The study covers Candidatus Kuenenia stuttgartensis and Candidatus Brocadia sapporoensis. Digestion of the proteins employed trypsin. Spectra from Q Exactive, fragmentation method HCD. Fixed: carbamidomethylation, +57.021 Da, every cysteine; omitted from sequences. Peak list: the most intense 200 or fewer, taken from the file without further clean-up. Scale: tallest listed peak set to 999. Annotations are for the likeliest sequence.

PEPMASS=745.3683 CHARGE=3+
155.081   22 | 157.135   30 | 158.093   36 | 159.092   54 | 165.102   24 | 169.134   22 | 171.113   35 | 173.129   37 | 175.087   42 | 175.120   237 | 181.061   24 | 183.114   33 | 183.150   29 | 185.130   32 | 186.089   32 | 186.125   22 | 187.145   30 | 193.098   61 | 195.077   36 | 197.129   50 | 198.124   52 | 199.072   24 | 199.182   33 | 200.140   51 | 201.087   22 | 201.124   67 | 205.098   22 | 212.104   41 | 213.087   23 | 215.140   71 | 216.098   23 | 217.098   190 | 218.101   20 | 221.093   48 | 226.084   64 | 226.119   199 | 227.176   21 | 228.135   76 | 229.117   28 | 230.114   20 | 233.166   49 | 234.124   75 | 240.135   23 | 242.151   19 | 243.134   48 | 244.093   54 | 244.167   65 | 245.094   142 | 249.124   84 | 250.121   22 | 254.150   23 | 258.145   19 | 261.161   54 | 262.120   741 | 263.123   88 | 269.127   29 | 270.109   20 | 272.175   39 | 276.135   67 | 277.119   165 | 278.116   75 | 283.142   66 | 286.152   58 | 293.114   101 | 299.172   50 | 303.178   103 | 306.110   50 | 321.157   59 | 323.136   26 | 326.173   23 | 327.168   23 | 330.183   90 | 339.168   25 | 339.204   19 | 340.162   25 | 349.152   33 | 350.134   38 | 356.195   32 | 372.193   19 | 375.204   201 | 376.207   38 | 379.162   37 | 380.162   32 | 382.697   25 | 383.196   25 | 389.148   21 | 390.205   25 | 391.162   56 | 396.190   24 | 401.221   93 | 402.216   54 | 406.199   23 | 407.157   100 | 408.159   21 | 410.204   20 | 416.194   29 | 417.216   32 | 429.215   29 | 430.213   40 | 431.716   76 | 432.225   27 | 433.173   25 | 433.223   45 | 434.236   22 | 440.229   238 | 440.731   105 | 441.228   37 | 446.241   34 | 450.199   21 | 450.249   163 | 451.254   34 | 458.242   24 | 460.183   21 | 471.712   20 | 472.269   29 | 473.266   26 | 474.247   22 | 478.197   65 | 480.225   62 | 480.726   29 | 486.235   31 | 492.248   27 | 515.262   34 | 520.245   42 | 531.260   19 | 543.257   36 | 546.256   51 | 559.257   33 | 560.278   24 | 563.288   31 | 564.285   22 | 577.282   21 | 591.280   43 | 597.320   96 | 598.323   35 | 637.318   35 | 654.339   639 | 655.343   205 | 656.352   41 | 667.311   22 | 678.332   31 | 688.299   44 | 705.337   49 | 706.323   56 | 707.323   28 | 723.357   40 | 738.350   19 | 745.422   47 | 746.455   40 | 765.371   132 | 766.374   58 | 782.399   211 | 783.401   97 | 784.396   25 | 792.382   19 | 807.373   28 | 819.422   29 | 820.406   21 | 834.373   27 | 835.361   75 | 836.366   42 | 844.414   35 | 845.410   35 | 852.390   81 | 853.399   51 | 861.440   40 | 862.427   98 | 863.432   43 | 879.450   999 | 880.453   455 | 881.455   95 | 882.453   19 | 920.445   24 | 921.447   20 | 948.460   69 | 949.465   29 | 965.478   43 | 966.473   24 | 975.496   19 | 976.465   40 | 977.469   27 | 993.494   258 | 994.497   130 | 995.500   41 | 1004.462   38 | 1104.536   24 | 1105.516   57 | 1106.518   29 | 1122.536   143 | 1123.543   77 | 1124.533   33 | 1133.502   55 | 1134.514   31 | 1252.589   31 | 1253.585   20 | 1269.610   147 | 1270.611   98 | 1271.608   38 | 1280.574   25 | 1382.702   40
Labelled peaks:
m/z 879.450: y_7
m/z 262.120: b_2
m/z 654.339: y_5
m/z 880.453: y_7 13C
m/z 993.494: y_8
m/z 440.229: y_7 2+
m/z 175.120: y_1
m/z 782.399: y_6
m/z 655.343: y_5 13C
m/z 375.204: b_3
m/z 226.119: int(PQ)
m/z 277.119: int(FE)
m/z 450.249: y_3
m/z 1269.610: y_10
m/z 1122.536: y_9
m/z 245.094: b_2-NH3
m/z 765.371: y_6-NH3
m/z 994.497: y_8 13C
m/z 440.731: y_7 2+ 13C
m/z 303.178: y_2
m/z 293.114: int(YE)
m/z 407.157: int(GGYE)
m/z 1270.611: y_10 13C
m/z 862.427: y_7-NH3
m/z 783.401: y_6 13C
m/z 597.320: y_4
m/z 881.455: y_7 13C2
m/z 263.123: b_2 13C
m/z 249.124: int(FE-CO)
m/z 852.390: b_8
m/z 1123.543: y_9 13C
m/z 228.135: int(NL)
m/z 431.716: y_7-NH3 2+
m/z 234.124: a_2
m/z 835.361: b_8-NH3
m/z 278.116: int(GGY)
m/z 215.140: int(EI-CO)
m/z 276.135: int(FQ)
m/z 283.142: int(PQG)
m/z 226.084: int(EN-H2O)
m/z 480.225: int(QGFF)
m/z 193.098: int(GY-CO)
m/z 766.374: y_6-NH3 13C
m/z 286.152: y_2-NH3
m/z 1105.516: y_9-NH3
m/z 706.323: b_7-NH3
m/z 391.162: int(FEN)
m/z 261.161: int(IF)
m/z 244.093: int(EN)
m/z 198.124: int(PQ-CO)
m/z 200.140: int(NL-CO)
m/z 853.399: b_8 13C
m/z 299.172: int(NLA)
m/z 233.166: int(IF-CO)
m/z 705.337: b_7-H2O
m/z 243.134: int(EI)
m/z 221.093: int(GY)
m/z 433.223: y_3-NH3
m/z 965.478: b_9
m/z 863.432: y_7-NH3 13C
m/z 836.366: b_8-NH3 13C
m/z 995.500: y_8 13C2
m/z 212.104: int(NP)
m/z 656.352: y_5 13C2
m/z 723.357: b_7
m/z 976.465: y_8-NH3
m/z 1382.702: y_11
m/z 430.213: int(PQGF)
m/z 350.134: int(GYE)
m/z 1271.608: y_10 13C2
m/z 376.207: b_3 13C
m/z 441.228: y_7 2+ 13C2
m/z 543.257: b_6-NH3
m/z 158.093: y_1-NH3
m/z 598.323: y_4 13C
m/z 637.318: y_5-NH3
m/z 451.254: y_3 13C
m/z 446.241: b_4
m/z 349.152: int(AGGY)
m/z 356.195: int(NLAG)
m/z 185.130: int(LA)
m/z 186.089: int(QG)
m/z 486.235: b_5-NH3
m/z 1252.589: y_10-NH3
m/z 157.135: int(LA-CO)
m/z 1106.518: y_9-NH3 13C
m/z 429.215: b_4-NH3
m/z 707.323: b_7-NH3 13C
m/z 977.469: y_8-NH3 13C
m/z 390.205: int(EIF)
m/z 340.162: int(NPQ)
m/z 1104.536: y_9-H2O
m/z 216.098: int(EN-CO)
m/z 406.199: int(YEI)
m/z 205.098: int(GF)
m/z 408.159: int(GGYE) 13C
m/z 577.282: int(PQGFF)
m/z 1253.585: y_10-NH3 13C
m/z 242.151: int(LAG)
m/z 882.453: y_7 13C3
m/z 372.193: int(EIF-H2O)
Matches:
1. FNLAGGYEIFENPQGFFQR 90%
Modified residues: none | Molecular formula: C105H144N26O29 | Calculated monoisotopic mass: 2233.0593 Da | Source protein: Exported protein (KsCSTR_12640, Q1Q0F7) | Protein positions: 233-251 | Species: Kuenenia stuttgartiensis | Stretches of unproven order: F1-N2, G5-Y7